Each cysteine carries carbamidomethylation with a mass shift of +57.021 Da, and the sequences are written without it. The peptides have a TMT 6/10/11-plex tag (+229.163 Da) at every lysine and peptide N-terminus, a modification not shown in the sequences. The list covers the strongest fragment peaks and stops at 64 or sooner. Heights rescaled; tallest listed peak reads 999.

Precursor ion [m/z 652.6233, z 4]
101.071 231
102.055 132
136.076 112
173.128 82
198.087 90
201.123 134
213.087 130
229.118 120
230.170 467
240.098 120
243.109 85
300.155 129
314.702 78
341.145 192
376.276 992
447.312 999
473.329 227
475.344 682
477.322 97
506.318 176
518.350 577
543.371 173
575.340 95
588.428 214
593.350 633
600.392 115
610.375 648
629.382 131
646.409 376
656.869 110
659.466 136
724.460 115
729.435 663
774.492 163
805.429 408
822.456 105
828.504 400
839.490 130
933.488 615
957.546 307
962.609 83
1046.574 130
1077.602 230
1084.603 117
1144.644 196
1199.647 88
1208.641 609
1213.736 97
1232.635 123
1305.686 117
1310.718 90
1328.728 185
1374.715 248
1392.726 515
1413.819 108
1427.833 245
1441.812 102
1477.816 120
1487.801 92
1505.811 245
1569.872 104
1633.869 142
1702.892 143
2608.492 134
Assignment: M(+15.99)N(+0.98)KEVMPSIQSLDALVK (prob. 80%); MN(+0.98)KEVM(+15.99)PSIQSLDALVK (prob. 15%)
Protein match: Gastrokine-1 (GKN1, Q9NS71) | Location: 86-102 | Protein's organism: Homo sapiens | Observed mass: 2606.464 Da
Fragment matches for the leading candidate:
376.276: y1
475.344: y2
588.428: y3
659.466: y4
774.492: y5
1077.602: b5
1208.641: b6
1305.686: b7
1392.726: b8
1505.811: b9
1633.869: b10
1144.644: b6-CH4SO
1328.728: b8-CH4SO
1374.715: b8-H2O
1441.812: b9-CH4SO
1487.801: b9-H2O
1569.872: b10-CH4SO
1702.892: b11-H2O
1477.816: a9
300.155: internal-LDA
101.071: Imm-Q
102.055: Imm-E
230.170: whole tag

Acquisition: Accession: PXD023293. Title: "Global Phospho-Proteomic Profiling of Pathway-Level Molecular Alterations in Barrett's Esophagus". The sample derives from Homo sapiens. Sample conditions: material: esophageal biopsy; multiplexed: Barrett's esophagus, paired adjacent normal and non-Barrett's control biopsies. Peptides were produced with trypsin as the protease. The data come from Q Exactive HF-X. Note that fragments of known charge are reported as if singly charged.